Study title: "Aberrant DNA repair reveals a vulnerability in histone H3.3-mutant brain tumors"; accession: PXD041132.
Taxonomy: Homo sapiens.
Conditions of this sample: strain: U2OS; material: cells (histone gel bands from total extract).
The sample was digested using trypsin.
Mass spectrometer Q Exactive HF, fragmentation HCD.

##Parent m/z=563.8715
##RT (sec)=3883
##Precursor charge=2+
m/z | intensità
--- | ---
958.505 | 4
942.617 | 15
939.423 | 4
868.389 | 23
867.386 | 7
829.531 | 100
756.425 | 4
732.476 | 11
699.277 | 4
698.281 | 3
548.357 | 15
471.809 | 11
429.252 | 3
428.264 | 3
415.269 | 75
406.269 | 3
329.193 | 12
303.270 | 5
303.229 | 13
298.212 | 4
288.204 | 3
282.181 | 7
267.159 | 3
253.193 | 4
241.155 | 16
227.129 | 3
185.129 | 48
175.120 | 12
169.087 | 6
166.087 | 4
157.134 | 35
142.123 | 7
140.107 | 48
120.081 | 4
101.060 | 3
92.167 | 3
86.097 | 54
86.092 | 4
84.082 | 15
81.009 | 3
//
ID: ALLPK[Propionyl]FLLR 0.90
Mods: propionylation on K5; Formula: C56H95N13O11; Calculated monoisotopic mass: 1125.7274 Da; Precursor mass error: +0.9 ppm; Intensity explained: 66%; Cleavages seen: 6 of 8; Organism: Homo sapiens; Neutral mass: 1125.728 Da; Order not shown by the fragments: A1-L2, F6-L7
Peak labels: {"175.120": "y1", "288.204": "y2", "548.357": "y4", "732.476": "y5", "829.531": "y6", "415.269": "y6^2+", "942.617": "y7", "471.809": "y7^2+", "185.129": "b2", "298.212": "b3", "157.134": "a2", "282.181": "int PK[Propionyl]", "429.252": "int PK[Propionyl]F", "86.097": "imm(L/I)", "120.081": "imm(F)"}